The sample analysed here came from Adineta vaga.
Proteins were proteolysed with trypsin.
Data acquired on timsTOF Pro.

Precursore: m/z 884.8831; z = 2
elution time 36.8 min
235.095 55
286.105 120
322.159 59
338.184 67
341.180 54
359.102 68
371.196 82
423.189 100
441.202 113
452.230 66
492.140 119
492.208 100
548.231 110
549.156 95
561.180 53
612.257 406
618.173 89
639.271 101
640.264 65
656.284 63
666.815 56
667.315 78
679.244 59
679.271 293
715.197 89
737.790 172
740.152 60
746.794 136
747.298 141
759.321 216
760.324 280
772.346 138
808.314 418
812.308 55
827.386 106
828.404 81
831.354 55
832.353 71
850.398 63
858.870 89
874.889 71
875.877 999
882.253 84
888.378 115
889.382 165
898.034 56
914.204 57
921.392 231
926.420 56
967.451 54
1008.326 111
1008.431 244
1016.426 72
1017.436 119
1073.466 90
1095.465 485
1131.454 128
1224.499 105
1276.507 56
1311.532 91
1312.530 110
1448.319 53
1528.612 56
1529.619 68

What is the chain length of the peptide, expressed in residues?
15 amino acid residues.

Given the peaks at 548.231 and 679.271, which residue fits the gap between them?
Peak-to-peak difference 131.040; matches methionine (M), residue mass 131.040.

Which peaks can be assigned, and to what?
- 548.231: y4
- 679.271: y5 +M
- 808.314: y6 +E
- 921.392: y7 +L
- 1008.431: y8 +S
- 1095.465: y9 +S
- 1224.499: y10 +E
- 1311.532: y11 +S
- 441.202: b4-NH3
- 1073.466: b10-NH3
- 875.877: prec-H2O(2+)
- 1312.530: y11 M+1

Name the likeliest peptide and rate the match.
QLSESESSLEMDEER
Confidence: almost certain, 99%
Close rivals: -